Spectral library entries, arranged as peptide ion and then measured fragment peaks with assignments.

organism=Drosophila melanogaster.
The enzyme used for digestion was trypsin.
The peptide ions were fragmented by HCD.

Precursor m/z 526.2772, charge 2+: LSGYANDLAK
102.056[50]|104.272[45]|110.072[170]|
120.082[162]|125.108[61]|127.756[40]|
129.103[378] y1-H2O|130.087[169] y1-NH3|131.143[45]|
136.076[352] imm(Y)|143.082[55]|147.113[282] y1|
155.119[98]|164.071[43]|165.350[49]|
173.093[51]|173.129[579] a2|175.120[166]|
183.114[106] b2-H2O|183.150[67]|193.098[159]|
197.129[52]|201.088[46]|201.124[283] b2|
209.104[97]|209.654[68]|209.660[64]|
209.668[333]|209.680[999]|210.027[86]|
218.151[58] y2|229.120[98] int. DL|240.135[162] b3-H2O|
249.099[53]|297.169[55]|301.115[58] int. AND|
303.400[377]|317.448[42]|331.236[153] y3|
343.210[55]|369.262[49]|393.216[88]|
397.174[63]|414.199[97] int. ANDL|446.263[74] y4|
465.333[49]|483.343[243]|499.259[80]|
509.322[62]|560.306[132] y5|608.236[39]|
614.317[137] y6-NH3|631.343[476] y6|680.351[51]|
704.286[55] b7-NH3|714.385[46]|722.352[92]|
794.406[165] y7|824.456[73]|851.431[672] y8|
938.461[714] y9
Match confidence: secure, 99%

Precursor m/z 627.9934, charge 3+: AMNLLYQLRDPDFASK
101.072[58] imm(Q)|104.054[163] imm(M)|110.072[81]|
113.372[41]|120.082[272] imm(F)|127.087[999]|
129.103[306] y1-H2O|130.087[110] y1-NH3|136.077[343] imm(Y)|
147.114[201] y1|155.119[59]|162.311[39]|
175.091[750] a2|175.120[59]|183.113[66]|
187.145[86]|200.140[320] int. NL-CO|203.086[292] b2|
215.140[87]|216.135[116] y2-H2O|228.135[180] int. NL|
234.146[263] y2|244.166[52]|246.092[121] int. MN|
249.161[81]|303.388[176]|303.410[180]|
305.183[149] y3|317.130[248] b3|341.220[130] int. NLL|
360.158[39] int. PDF|363.132[88]|385.193[67]|
402.219[41] a4|427.240[45]|430.213[56] b4|
452.252[260] y4|498.277[63]|522.270[44]|
664.334[394] y6|670.338[113] y11++|674.913[67]|
676.343[78]|680.414[57]|726.880[181] y12++|
779.382[57]|783.422[75] y13++|789.429[142]|
831.931[49] y14-NH3++|840.448[93] y14++|888.427[57]|
902.518[61]|1001.511[83]|1016.558[233]|
1030.469[45]|1074.617[51]|1106.530[54]|
1114.595[89]|1176.604[55] y10|1219.620[49]|
1228.637[135]|1339.671[112] y11|1376.695[43]|
1418.769[47]
Match confidence: secure, 99%

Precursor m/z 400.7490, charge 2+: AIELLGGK
102.056[23] imm(E)|110.072[36]|115.087[23]|
116.071[20]|120.081[85]|129.103[147] y1-H2O|
130.087[44] y1-NH3|136.076[71]|142.098[22]|
143.119[47]|147.114[106] y1|157.134[999] a2|
158.093[37]|173.129[25]|175.120[257]|
183.150[92]|185.129[230] b2|185.166[33]|
186.125[31] y2-H2O|199.181[168] int. LL-CO|201.124[35]|
204.135[95] y2|211.145[73]|213.161[19]|
215.140[77] int. IE-CO|227.177[88] int. LL|242.667[92]|
243.135[96] int. IE|244.167[23] y5++|255.093[23]|
257.162[63]|258.146[27]|261.157[331] y3|
272.119[29]|274.189[115]|303.404[87]|
310.214[24]|314.172[42] b3|338.209[26]|
346.210[27]|373.167[21]|374.242[230] y4|
384.136[38]|387.273[220]|437.252[48]|
459.295[33]|460.298[40]|467.298[43]|
472.236[31]|484.326[461]|487.326[194] y5|
500.230[52]|540.280[32]|543.273[90]|
572.378[46]|573.382[109]|598.358[183] y6-H2O|
615.258[683]|616.369[783] y6|674.570[29]|
686.463[36]|687.348[21]|714.327[43]|
729.454[52] y7
Match confidence: secure, 99%